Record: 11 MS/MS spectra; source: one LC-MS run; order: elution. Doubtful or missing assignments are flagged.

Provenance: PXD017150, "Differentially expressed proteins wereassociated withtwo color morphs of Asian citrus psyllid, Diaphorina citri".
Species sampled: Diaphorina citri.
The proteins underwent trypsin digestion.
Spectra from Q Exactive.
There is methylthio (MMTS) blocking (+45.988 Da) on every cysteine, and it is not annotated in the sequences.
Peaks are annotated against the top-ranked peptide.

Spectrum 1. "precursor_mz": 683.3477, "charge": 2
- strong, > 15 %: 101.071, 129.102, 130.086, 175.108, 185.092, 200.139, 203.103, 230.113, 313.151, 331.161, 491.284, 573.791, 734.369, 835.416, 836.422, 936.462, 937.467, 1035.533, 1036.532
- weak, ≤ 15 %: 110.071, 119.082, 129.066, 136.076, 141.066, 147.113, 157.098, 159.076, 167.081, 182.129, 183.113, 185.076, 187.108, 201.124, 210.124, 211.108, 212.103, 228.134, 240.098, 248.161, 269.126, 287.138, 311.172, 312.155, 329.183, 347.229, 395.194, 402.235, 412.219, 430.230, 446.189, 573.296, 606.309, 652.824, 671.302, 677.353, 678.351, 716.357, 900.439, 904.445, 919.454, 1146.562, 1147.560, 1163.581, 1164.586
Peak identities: 147.113 -> y1 +K | 248.161 -> y2 +T | 347.229 -> y3 +V | 491.284 -> y5 +GS | 606.309 -> y6 +D | 677.353 -> y7 +A | 734.369 -> y8 +G | 835.416 -> y9 +T | 936.462 -> y10 +T | 1035.533 -> y11 +V | 203.103 -> b2 +TT | 331.161 -> b3 +Q | 430.230 -> b4 +V | 129.102 -> y1-H2O | 130.086 -> y1-NH3 | 716.357 -> y8-H2O | 1146.562 -> y12-NH3 | 573.296 -> y12-H2O++ | 573.791 -> y12-NH3++ | 185.092 -> b2-H2O | 313.151 -> b3-H2O | 412.219 -> b4-H2O | 175.108 -> a2 | 402.235 -> a4 | 129.066 -> int GA | 141.066 -> int TG-H2O | 159.076 -> int TG | 183.113 -> int VT-H2O | 187.108 -> int SV | 200.139 -> int QV-CO | 201.124 -> int VT | 212.103 -> int TQ-H2O | 228.134 -> int QV | 230.113 -> int TQ | 311.172 -> int TQV-H2O | 329.183 -> int TQV | 101.071 -> Q immonium | 836.422 -> y9 13C | 937.467 -> y10 13C | 1147.560 -> y12-NH3 13C
Ranked matches:
#1 TTQVTTGADGSVTK (75%)
Neutral mass: 1364.681 Da

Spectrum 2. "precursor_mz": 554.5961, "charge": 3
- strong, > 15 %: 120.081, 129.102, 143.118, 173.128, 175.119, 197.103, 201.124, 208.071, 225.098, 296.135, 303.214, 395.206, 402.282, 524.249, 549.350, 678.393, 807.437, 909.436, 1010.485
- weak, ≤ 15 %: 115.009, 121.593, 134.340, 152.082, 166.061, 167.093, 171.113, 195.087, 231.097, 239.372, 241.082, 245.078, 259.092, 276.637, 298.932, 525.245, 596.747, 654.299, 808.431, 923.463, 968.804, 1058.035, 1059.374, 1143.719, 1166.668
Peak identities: 175.119 -> y1 +R | 303.214 -> y2 +K | 402.282 -> y3 +V | 549.350 -> y4 +F | 678.393 -> y5 +E | 807.437 -> y6 +E | 225.098 -> b2 +SH | 296.135 -> b3 +A | 395.206 -> b4 +V | 524.249 -> b5 +E | 197.103 -> a2 | 143.118 -> int AV-CO | 171.113 -> int AV | 231.097 -> int EE-CO | 241.082 -> int EE-H2O | 245.078 -> int DE | 259.092 -> int EE | 120.081 -> F immonium
Ranked matches:
#1 SHAVEESDEEFVKR (99%)
Theoretical neutral mass: 1660.7693 Da; Neutral mass: 1660.766 Da

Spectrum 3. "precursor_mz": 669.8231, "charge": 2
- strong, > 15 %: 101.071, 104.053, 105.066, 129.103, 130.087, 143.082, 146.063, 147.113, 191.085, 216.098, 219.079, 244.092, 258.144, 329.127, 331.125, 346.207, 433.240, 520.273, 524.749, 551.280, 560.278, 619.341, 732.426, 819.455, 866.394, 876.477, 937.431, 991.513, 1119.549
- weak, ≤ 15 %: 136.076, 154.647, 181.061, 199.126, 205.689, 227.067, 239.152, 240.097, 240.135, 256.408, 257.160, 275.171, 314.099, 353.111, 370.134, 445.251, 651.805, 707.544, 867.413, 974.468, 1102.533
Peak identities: 147.113 -> y1 +K | 275.171 -> y2 +Q | 346.207 -> y3 +A | 433.240 -> y4 +S | 520.273 -> y5 +S | 619.341 -> y6 +V | 732.426 -> y7 +I | 819.455 -> y8 +S | 876.477 -> y9 +G | 991.513 -> y10 +D | 219.079 -> b2 +MS | 129.103 -> y1-H2O | 130.087 -> y1-NH3 | 257.160 -> y2-H2O | 258.144 -> y2-NH3 | 1102.533 -> y11-NH3 | 551.280 -> y11-H2O++ | 329.127 -> b3-H2O | 191.085 -> a2 | 216.098 -> int SQ | 244.092 -> int QD | 331.125 -> int SQD | 101.071 -> Q immonium | 104.053 -> M immonium
Ranked matches:
#1 MSQDGSIVSSAQK isolated at M+1 (99%)
Theoretical neutral mass: 1336.6293 Da; Protein's organism: Diaphorina citri; Neutral mass: 1337.632 Da (M+1 peak)

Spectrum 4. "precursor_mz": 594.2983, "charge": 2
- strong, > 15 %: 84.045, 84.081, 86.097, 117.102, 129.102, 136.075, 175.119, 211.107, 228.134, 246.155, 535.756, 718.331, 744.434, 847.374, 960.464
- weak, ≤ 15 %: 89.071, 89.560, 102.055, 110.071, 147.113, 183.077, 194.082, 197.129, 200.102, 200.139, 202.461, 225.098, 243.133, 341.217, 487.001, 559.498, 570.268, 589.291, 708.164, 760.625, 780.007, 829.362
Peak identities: 175.119 -> y1 +R | 246.155 -> y2 +A | 589.291 -> y5 +E[Methyl]AE | 718.331 -> y6 +E | 847.374 -> y7 +E | 960.464 -> y8 +L | 228.134 -> b2 +VQ | 341.217 -> b3 +L | 829.362 -> y7-H2O | 535.756 -> y9-H2O++ | 211.107 -> b2-NH3 | 200.139 -> a2 | 243.133 -> int LE | 84.045 -> E-H2O immonium | 86.097 -> L/I immonium | 102.055 -> E immonium
Ranked matches:
#1 VQLEEE[Methyl]AEAR (45%)
#2 VQLEEEAE[Methyl]AR (45%)
Too few site-determining ions to place the modification firmly.
Protein's organism: Diaphorina citri; Neutral mass: 1186.582 Da

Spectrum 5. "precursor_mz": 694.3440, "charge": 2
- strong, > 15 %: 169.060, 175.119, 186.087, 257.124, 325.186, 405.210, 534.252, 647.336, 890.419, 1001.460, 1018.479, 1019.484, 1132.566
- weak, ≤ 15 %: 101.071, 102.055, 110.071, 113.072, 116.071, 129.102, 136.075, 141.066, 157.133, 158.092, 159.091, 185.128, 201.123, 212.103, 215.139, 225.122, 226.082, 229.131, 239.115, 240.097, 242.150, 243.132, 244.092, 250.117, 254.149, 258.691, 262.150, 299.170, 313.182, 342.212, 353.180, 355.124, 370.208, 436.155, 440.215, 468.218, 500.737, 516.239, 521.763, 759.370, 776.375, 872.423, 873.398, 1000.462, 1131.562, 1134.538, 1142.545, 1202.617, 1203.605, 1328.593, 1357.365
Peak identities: 175.119 -> y1 +R | 262.150 -> y2 +S | 405.210 -> y3 +E[Methyl] | 534.252 -> y4 +E | 647.336 -> y5 +L | 776.375 -> y6 +E | 890.419 -> y7 +N | 1018.479 -> y8 +Q | 1131.562 -> y9 +L | 186.087 -> b2 +AN | 257.124 -> b3 +A | 370.208 -> b4 +L | 516.239 -> y4-H2O | 873.398 -> y7-NH3 | 1000.462 -> y8-H2O | 1001.460 -> y8-NH3 | 500.737 -> y8-H2O++ | 169.060 -> b2-NH3 | 239.115 -> b3-H2O | 240.097 -> b3-NH3 | 353.180 -> b4-NH3 | 158.092 -> a2 | 229.131 -> a3 | 342.212 -> a4 | 157.133 -> int AL-CO | 185.128 -> int AL | 215.139 -> int EL-CO | 225.122 -> int EL-H2O | 226.082 -> int NE-H2O | 242.150 -> int LQ | 243.132 -> int EL | 244.092 -> int NE | 299.170 -> int NAL | 101.071 -> Q immonium | 102.055 -> E immonium | 1019.484 -> y8 13C
Ranked matches:
#1 ANALQNELEE[Methyl]SR (90%)
Theoretical neutral mass: 1386.6739 Da; Protein's organism: Diaphorina citri; Neutral mass: 1386.673 Da

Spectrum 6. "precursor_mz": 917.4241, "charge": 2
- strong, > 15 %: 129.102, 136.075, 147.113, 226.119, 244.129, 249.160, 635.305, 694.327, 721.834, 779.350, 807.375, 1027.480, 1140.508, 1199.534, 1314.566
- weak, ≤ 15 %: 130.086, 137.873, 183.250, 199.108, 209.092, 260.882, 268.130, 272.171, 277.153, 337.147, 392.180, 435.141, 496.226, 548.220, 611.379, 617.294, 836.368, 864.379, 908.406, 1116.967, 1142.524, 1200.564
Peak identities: 147.113 -> y1 +K | 496.226 -> y4 +SCL | 694.327 -> y6 +PT | 1027.480 -> y9 +GYI | 1142.524 -> y10 +N[Deamidated] | 1199.534 -> y11 +G | 1314.566 -> y12 +D | 721.834 -> y13++ +K | 779.350 -> y14++ +D | 277.153 -> b2 +LY | 392.180 -> b3 +D | 635.305 -> b5 +KD | 864.379 -> b8 +GN[Deamidated]G | 1140.508 -> b10 +YI | 129.102 -> y1-H2O | 130.086 -> y1-NH3 | 617.294 -> b5-H2O | 249.160 -> a2 | 908.406 -> prec-H2O++ | 199.108 -> int PT | 244.129 -> int DK | 548.220 -> int PTSCL | 136.075 -> Y immonium
Ranked matches:
#1 LYDKDGN[Deamidated]GYIPTSCLK (98%)
Theoretical neutral mass: 1832.8325 Da; Protein's organism: Diaphorina citri; Neutral mass: 1832.834 Da

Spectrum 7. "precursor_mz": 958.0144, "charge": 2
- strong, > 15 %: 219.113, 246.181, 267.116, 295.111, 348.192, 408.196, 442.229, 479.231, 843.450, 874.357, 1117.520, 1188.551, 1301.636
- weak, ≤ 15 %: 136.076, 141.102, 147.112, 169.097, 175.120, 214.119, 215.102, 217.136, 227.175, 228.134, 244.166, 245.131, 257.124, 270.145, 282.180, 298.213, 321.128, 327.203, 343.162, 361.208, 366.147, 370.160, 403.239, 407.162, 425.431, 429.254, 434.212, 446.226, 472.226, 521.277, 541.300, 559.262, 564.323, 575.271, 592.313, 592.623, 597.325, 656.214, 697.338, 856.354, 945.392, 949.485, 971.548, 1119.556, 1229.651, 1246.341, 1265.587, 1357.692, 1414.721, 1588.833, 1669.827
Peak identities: 147.112 -> y1 +K | 246.181 -> y2 +V | 361.208 -> y3 +D | 843.450 -> y7 | 971.548 -> y8 +K | 1588.833 -> y13 | 214.119 -> b2 +VN | 327.203 -> b3 +L | 442.229 -> b4 +D | 541.300 -> b5 +V | 1669.827 -> b14 | 1229.651 -> y10-NH3 | 1357.692 -> y11-NH3 | 949.485 -> prec-NH3++
Ranked matches:
#1 VNLDVQQFKPE[Methyl]EIDVK (45%)
#2 VNLDVQQFKPEE[Methyl]IDVK (45%)
Too few site-determining ions to place the modification firmly.
Protein's organism: Diaphorina citri; Neutral mass: 1914.014 Da

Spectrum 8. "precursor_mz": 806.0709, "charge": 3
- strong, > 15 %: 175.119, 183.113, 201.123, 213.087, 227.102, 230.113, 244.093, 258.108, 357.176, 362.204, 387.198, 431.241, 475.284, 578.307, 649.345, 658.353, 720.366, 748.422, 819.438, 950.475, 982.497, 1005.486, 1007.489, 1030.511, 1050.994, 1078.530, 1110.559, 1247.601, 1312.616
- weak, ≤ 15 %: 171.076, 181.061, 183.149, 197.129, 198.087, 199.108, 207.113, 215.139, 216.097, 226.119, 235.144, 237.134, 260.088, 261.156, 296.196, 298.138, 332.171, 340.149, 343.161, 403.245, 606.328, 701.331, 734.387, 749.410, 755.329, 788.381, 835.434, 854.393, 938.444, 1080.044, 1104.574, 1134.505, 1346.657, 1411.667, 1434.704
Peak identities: 261.156 -> y2 +NK | 362.204 -> y3 +T | 475.284 -> y4 +L | 606.328 -> y5 +M | 720.366 -> y6 +N | 819.438 -> y7 +V | 982.497 -> y8 +Y | 1110.559 -> y10 +GA | 1312.616 -> y12 +SD | 1411.667 -> y13 +V | 1030.511 -> y19++ | 1080.044 -> y20++ +V | 258.108 -> b2 +NE[Methyl] | 357.176 -> b3 +V | 1104.574 -> b10 | 1434.704 -> b14 | 1078.530 -> b20++ | 340.149 -> b3-NH3 | 1346.657 -> b13-NH3 | 230.113 -> a2 | 197.129 -> int VP | 198.087 -> int TN-H2O | 215.139 -> int LT | 216.097 -> int TN | 237.134 -> int HV | 244.093 -> int DGA | 260.088 -> int SDG | 332.171 -> int PPH | 431.241 -> int VPPH | 578.307 -> int PPHVF | 649.345 -> int PPHVFA
Ranked matches:
#1 NE[Methyl]VPPHVFAVSDGAYVNMLTNK (85%)
Theoretical neutral mass: 2415.1893 Da; Protein's organism: Diaphorina citri; Neutral mass: 2415.191 Da

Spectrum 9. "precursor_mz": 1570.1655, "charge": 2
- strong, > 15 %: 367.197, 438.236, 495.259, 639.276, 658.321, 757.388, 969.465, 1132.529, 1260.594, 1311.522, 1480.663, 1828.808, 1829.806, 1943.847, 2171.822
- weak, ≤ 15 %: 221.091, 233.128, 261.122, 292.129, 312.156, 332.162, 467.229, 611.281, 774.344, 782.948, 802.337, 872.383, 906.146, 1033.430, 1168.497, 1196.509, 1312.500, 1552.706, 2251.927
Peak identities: 367.197 -> y3 +YGK | 438.236 -> y4 +A | 495.259 -> y5 +G | 658.321 -> y6 +Y | 757.388 -> y7 +V | 969.465 -> y9 +PD | 1132.529 -> y10 +Y | 1260.594 -> y12 +GA | 1480.663 -> y14 +GY | 1828.808 -> y18 | 1943.847 -> y19 +N[Deamidated] | 261.122 -> b2 +YP | 332.162 -> b3 +A | 639.276 -> b6 +YSG | 802.337 -> b7 +Y | 1033.430 -> b10 +SSG | 1196.509 -> b11 +Y | 1311.522 -> b12 +N[Deamidated] | 233.128 -> a2 | 611.281 -> a6 | 774.344 -> a7 | 1168.497 -> a11 | 221.091 -> int GY | 292.129 -> int GYA | 312.156 -> int PDV | 1829.806 -> y18 13C
Ranked matches:
#1 YPAYSGYSSGYN[Deamidated]GGYAGYGAYPDVYGAYGK (90%)
Theoretical neutral mass: 3138.3196 Da; Protein's organism: Diaphorina citri; Neutral mass: 3138.316 Da

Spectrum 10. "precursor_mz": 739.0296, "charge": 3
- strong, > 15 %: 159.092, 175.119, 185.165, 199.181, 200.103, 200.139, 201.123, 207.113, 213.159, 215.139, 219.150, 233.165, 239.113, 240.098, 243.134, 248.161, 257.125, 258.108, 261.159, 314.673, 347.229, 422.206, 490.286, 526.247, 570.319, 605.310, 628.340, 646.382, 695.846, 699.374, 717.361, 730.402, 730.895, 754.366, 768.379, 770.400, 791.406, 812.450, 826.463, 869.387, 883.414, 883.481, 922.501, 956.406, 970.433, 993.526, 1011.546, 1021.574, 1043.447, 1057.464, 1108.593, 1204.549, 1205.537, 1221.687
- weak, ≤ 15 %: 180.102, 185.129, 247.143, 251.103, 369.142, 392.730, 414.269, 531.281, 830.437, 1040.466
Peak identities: 248.161 -> y2 +TK | 347.229 -> y3 +V | 490.286 -> y4 +E[Methyl] | 605.310 -> y5 +D | 768.379 -> y6 +Y | 883.414 -> y7 +D | 970.433 -> y8 +S | 1057.464 -> y9 +S | 1204.549 -> y10 +F | 200.139 -> b2 +AK | 570.319 -> b5 +LEQ | 699.374 -> b6 +E | 812.450 -> b7 +L | 883.481 -> b8 +A | 1011.546 -> b9 +Q | 993.526 -> b9-H2O
Ranked matches:
#1 AKLEQELAQFSSDYDE[Methyl]VTK (85%)
Theoretical neutral mass: 2214.0692 Da; Protein's organism: Diaphorina citri; Neutral mass: 2214.067 Da

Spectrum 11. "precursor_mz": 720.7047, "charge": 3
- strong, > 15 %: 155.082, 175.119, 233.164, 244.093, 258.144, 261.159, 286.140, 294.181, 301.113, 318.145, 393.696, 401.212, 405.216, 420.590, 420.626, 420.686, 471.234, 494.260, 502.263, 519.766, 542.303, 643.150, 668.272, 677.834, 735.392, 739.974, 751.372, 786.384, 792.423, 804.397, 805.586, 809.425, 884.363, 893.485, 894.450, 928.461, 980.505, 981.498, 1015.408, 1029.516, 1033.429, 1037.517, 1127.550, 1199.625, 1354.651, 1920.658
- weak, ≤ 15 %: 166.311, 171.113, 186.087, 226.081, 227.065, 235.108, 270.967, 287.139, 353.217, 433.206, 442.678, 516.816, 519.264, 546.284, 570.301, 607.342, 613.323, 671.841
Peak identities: 175.119 -> y1 +R | 401.212 -> y3 +PE | 502.263 -> y4 +T | 809.425 -> y7 +GHL | 405.216 -> y7++ | 1037.517 -> y9 +PM | 519.264 -> y9++ | 1354.651 -> y12 +PGY | 677.834 -> y12++ | 751.372 -> y13++ +F | 261.159 -> b2 +LF | 546.284 -> b5 +IN[Deamidated]G | 287.139 -> y2-NH3 | 233.164 -> a2 | 286.140 -> int IN[Deamidated]G | 318.145 -> int PGY | 433.206 -> int FIN[Deamidated]G
Ranked matches:
#1 LFIN[Deamidated]GLFPGYPMGHLTPER (90%)
Theoretical neutral mass: 2159.0874 Da; Neutral mass: 2159.092 Da